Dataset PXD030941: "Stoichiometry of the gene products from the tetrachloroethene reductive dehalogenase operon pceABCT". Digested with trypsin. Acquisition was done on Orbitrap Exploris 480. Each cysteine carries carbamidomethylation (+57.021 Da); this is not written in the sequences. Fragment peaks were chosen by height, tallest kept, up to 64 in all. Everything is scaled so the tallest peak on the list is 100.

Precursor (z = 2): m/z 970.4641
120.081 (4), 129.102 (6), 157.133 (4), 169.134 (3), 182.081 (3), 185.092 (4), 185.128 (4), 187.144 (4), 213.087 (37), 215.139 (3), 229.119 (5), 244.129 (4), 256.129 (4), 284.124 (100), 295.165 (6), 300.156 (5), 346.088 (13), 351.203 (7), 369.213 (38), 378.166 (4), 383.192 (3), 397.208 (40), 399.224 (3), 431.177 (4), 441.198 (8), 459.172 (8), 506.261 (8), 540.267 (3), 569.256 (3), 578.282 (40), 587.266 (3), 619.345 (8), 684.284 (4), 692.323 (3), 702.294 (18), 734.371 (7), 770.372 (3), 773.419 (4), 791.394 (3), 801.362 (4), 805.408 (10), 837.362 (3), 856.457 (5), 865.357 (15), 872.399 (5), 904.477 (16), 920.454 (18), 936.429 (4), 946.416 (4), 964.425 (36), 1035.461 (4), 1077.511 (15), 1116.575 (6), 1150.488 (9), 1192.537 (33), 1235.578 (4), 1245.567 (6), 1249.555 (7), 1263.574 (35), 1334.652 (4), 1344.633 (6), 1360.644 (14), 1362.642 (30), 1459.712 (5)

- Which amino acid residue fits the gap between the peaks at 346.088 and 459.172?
  Between the peaks lies a gap of 113.084, matching leucine or isoleucine (L/I), for which the residue mass is 113.084.

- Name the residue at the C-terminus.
  Y = tyrosine.

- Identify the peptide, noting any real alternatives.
  1. DDDIKDYVIDAVPDAIY (secure, 99%)

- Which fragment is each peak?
  y1 at 182.081 | y2 at 295.165 | y5 at 578.282 | b3 at 346.088 | b4 at 459.172 | b5 at 587.266 | b6 at 702.294 | b7 at 865.357 | b8 at 964.425 | b9 at 1077.511 | b10 at 1192.537 | b11 at 1263.574 | b12 at 1362.642 | b5-H2O at 569.256 | b6-H2O at 684.284 | b8-H2O at 946.416 | b11-H2O at 1245.567 | b12-H2O at 1344.633 | a4 at 431.177 | a7 at 837.362 | a8 at 936.429 | a11 at 1235.578 | a12 at 1334.652 | internal PDA at 284.124 | internal IDA at 300.156 | internal DYV at 378.166 | internal DAVP at 383.192 | internal PDAI at 397.208 | internal VIDA at 399.224 | internal KDYV at 506.261

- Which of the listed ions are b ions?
  b3, b4, b5, b6, b7, b8, b9, b10, b11 and b12.

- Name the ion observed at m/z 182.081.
  m/z 182.081: y1, the last residue (Y), charge 1+.

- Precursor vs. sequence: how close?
  Theory gives m/z 970.4622; the error is then +2.0 ppm.